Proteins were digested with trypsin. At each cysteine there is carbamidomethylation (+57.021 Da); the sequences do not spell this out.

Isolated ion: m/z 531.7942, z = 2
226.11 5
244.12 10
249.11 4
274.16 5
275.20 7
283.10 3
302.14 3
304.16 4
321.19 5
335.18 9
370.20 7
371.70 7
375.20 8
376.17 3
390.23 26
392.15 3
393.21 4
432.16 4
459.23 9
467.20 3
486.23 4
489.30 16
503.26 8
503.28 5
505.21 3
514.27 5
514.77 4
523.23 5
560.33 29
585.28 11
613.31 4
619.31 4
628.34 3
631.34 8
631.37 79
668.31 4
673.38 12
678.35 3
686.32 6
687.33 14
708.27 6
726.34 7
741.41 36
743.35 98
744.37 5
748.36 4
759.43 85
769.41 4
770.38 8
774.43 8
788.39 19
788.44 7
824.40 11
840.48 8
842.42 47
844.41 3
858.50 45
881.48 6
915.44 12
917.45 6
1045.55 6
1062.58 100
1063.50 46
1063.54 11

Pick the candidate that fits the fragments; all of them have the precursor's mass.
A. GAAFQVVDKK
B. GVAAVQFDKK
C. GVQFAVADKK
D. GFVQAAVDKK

D fits best. The b and y ion matches total 4 for A, 3 for B, 6 for C and 9 for D.

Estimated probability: 0.99
Labelled peaks:
m/z 275.20: y2
m/z 304.16: b3
m/z 370.20: int VQAA
m/z 371.70: y7-NH3^2
m/z 375.20: int FVQ
m/z 390.23: y3
m/z 486.23: b5-NH3
m/z 489.30: y4
m/z 503.26: b5
m/z 503.28: y9^2
m/z 560.33: y5
m/z 631.37: y6
m/z 741.41: y7-H2O
m/z 759.43: y7
m/z 770.38: b8-H2O
m/z 788.39: b8
m/z 840.48: y8-H2O
m/z 858.50: y8
m/z 1062.58: precursor